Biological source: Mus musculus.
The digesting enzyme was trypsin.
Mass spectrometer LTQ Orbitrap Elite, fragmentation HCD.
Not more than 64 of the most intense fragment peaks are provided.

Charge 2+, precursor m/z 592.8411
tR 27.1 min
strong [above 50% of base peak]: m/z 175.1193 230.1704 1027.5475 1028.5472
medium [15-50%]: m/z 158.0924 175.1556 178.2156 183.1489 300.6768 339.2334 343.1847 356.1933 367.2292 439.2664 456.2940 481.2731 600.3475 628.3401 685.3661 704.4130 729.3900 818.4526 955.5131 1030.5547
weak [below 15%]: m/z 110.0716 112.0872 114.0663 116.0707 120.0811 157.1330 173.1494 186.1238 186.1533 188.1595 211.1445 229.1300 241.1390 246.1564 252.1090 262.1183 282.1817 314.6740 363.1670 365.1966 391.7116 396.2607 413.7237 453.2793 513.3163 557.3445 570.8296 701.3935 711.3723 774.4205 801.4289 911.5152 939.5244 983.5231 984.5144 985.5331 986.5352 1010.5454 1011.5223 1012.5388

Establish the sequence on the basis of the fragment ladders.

Precursor at m/z 592.8411 and 2+, hence neutral mass 1183.668 Da.

The y series is read from the C-terminus and starts from water plus a proton (19.018):
y1 175.1193: +156.1015 = R
y2 246.1564: +71.0371 = A
y4 456.2940: +210.1376 = perhaps L/I + P (order unknown)
y5 557.3445: +101.0505 = T
y6 704.4130: +147.0685 = F
y7 818.4526: +114.0396 = N
End of the y ladder to MH+: 366.22 = H with the terminal +229.16

Reading from the N-terminal end, the b series starts at a proton (1.007):
b1 367.2292: +366.2219 = H with the terminal +229.16
b2 481.2731: +114.0439 = N
b3 628.3401: +147.0670 = F
b4 729.3900: +101.0499 = T
b6 939.5244: +210.1344 = perhaps L/I + P (order unknown)
MH+ - H2O - last b ion: 227.14 = perhaps A + R, or L/I + N, or Q + V (order unknown)

What the steps support is [+229.1629]-HNFT<210.1344>AR; they leave the rest open.

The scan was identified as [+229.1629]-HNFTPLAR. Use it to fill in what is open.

The gap of 210.1344 is PL, calculated 210.137.
Total: 1183.666 Da calculated, 1183.668 Da from the precursor.

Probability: 99%
Fragment annotation: 110.0716 [Imm-H], 112.0872 [Imm-R-NH3], 120.0811 [Imm-F], 158.0924 [y1-NH3], 175.1193 [y1], 183.1489 [int. PL-CO], 211.1445 [int. PL], 229.1300 [y2-NH3], 230.1704 [whole tag], 246.1564 [y2], 262.1183 [int. NF], 282.1817 [int. PLA], 339.2334 [a1], 356.1933 [b4-H2O^2], 363.1670 [int. NFT], 365.1966 [b4^2], 367.2292 [b1], 413.7237 [b5^2], 439.2664 [y4-NH3], 453.2793 [a2], 456.2940 [y4], 481.2731 [b2], 557.3445 [y5], 600.3475 [a3], 628.3401 [b3], 701.3935 [a4], 704.4130 [y6], 711.3723 [b4-H2O], 729.3900 [b4], 801.4289 [y7-NH3], 818.4526 [y7], 939.5244 [b6]